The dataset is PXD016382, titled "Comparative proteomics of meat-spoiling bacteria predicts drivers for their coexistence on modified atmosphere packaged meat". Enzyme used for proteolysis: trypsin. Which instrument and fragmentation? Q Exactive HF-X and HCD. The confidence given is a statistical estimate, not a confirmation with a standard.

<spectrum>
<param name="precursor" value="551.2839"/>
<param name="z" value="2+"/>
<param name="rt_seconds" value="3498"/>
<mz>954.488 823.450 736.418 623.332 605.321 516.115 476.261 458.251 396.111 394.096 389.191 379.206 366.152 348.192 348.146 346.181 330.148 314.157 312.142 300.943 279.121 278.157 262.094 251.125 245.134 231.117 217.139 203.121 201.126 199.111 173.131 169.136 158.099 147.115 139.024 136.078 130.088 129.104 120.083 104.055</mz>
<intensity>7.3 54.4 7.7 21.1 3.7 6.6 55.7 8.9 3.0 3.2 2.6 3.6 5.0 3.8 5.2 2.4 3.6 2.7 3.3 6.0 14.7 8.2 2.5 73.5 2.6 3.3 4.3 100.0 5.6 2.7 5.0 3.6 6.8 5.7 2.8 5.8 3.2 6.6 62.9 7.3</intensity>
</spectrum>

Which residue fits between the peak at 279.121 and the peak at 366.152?
Observed 87.031, residue mass 87.032, matched to serine (S).

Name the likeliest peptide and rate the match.
FMSLFPTMK
ID confidence: very strong, 99%

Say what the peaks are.
| m/z | ion |
|---|---|
| 251.125 | a2 |
| 120.083 | Imm-F |
| 476.261 | y4 |
| 823.450 | y7 |
| 623.332 | y5 |
| 279.121 | b2 |
| 458.251 | y4-H2O |
| 278.157 | y2 |
| 736.418 | y6 |
| 954.488 | y8 |
| 104.055 | Imm-M |
| 129.104 | y1-H2O |
| 147.115 | y1 |
| 201.126 | int(SL) |
| 348.146 | b3-H2O |
| 173.131 | int(SL-CO) |
| 366.152 | b3 |
| 605.321 | y5-H2O |
| 379.206 | y3 |
| 130.088 | y1-NH3 |
| 199.111 | int(PT) |
| 245.134 | int(FP) |
| 346.181 | int(FPT) |

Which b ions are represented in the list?
b2 and b3.